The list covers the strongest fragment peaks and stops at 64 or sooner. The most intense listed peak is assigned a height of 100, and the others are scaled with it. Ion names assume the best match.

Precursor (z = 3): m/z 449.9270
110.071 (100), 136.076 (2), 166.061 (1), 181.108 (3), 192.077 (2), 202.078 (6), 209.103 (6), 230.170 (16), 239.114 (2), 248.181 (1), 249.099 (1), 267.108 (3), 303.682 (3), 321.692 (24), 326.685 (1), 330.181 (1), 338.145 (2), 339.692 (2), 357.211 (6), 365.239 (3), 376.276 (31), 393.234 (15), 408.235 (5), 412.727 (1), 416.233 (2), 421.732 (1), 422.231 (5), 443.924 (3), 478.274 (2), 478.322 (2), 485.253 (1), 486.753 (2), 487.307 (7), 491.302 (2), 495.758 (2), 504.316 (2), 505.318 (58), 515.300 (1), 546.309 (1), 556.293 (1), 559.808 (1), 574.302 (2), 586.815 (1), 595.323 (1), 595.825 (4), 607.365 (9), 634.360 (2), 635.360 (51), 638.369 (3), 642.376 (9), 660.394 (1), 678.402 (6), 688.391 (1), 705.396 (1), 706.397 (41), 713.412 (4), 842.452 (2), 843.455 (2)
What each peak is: immonium H = 110.07, immonium Y = 136.08, internal-AH-28 = 181.11, internal-AH = 209.10, intact tag = 230.17, internal-HE-28 = 239.11, internal-HE-18 = 249.10, internal-HE = 267.11, y3(2+) = 321.69, internal-EAH = 338.15, y4(2+) = 357.21, a1 = 365.24, y1 = 376.28, b1 = 393.23, y5-18(2+) = 412.73, y5(2+) = 421.73, b5(2+) = 422.23, precursor-18(3+) = 443.92, y6(2+) = 478.27, a2 = 478.32, b6(2+) = 486.75, y2-18 = 487.31, y2 = 505.32, a3 = 607.37, b3 = 635.36, y3 = 642.38, a4 = 678.40, b4-18 = 688.39, b4 = 706.40, y4 = 713.41, y5 = 842.45, b5 = 843.46
Suggested sequence: [TMT6plex]-YLEAHEK[TMT6plex] (prob. 0.99)
PTMs: a TMT 6/10/11-plex tag on the N-terminus and a TMT 6/10/11-plex tag on K7
Chemical formula: C56[13C]8H100N12[15N]2O17
Error: -0.6 ppm
Bonds covered: 6 of 6
Protein: Peptidoglycan glycosyltransferase (EU348_18195, A0A411DRK9)
Location: 305-311
Precursor neutral mass: 1346.759 Da
Order taken from the database: none

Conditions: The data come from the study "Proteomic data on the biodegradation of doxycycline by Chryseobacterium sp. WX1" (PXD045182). The sample comes from Chryseobacterium sp. P567. The peptides come from proteins digested with trypsin. Fragmentation: HCD; instrument: Orbitrap Exploris 480.